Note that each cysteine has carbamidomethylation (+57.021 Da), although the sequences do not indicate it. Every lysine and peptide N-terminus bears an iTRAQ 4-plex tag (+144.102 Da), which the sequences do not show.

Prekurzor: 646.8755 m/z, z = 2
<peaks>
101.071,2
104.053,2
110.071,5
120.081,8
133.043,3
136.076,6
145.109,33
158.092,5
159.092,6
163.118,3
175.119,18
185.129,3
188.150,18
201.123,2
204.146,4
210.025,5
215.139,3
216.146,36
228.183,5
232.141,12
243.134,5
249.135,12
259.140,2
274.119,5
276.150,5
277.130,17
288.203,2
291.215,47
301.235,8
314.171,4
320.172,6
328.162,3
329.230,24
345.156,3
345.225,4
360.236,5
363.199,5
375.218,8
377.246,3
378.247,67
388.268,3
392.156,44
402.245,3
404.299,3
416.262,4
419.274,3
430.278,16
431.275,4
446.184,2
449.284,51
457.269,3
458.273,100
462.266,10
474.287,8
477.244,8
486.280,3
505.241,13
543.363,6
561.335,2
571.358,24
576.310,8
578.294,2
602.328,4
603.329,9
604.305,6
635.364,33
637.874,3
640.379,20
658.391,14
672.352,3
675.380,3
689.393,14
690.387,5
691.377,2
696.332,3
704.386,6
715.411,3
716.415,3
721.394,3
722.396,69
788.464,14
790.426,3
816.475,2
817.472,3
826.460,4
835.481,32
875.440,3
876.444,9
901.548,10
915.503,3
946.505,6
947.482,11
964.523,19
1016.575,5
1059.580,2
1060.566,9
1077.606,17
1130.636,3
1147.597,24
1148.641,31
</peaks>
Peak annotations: 291.215 [y(1)+ +K]; 378.247 [y(2)+ +S]; 449.284 [y(3)+ +A]; 635.364 [y(4)+ +W]; 722.396 [y(5)+ +S]; 835.481 [y(6)+ +I]; 964.523 [y(7)+ +E]; 1077.606 [y(8)+ +L]; 216.146 [b(1)+ +A]; 329.230 [b(2)+ +L]; 458.273 [b(3)+ +E]; 571.358 [b(4)+ +I]; 658.391 [b(5)+ +S]; 915.503 [b(7)+ +WA]; 360.236 [y(2)-H2O+]; 431.275 [y(3)-H2O+]; 704.386 [y(5)-H2O+]; 817.472 [y(6)-H2O+]; 946.505 [y(7)-H2O+]; 640.379 [b(5)-H2O+]; 826.460 [b(6)-H2O+]; 188.150 [a(1)+]; 301.235 [a(2)+]; 430.278 [a(3)+]; 543.363 [a(4)+]; 637.874 [precursor-H2O++]; 201.123 [int(IS)]; 215.139 [int(LE-CO)]; 243.134 [int(LE)]; 274.119 [int(SW)]; 345.156 [int(SWA)]; 159.092 [Imm-W]; 145.109 [intact tag]
Sequence: ALEISWASK
Assignment confidence: very high
Theoretical neutral mass: 1291.7380 Da | Protein's organism: Mus musculus

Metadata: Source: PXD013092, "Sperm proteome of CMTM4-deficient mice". Sample organism: Mus musculus. Sample details: material: sperm; itraq mix: Cmtm4 knockout and wild type. Enzymatic digestion was performed using trypsin. The spectra were recorded on Q Exactive.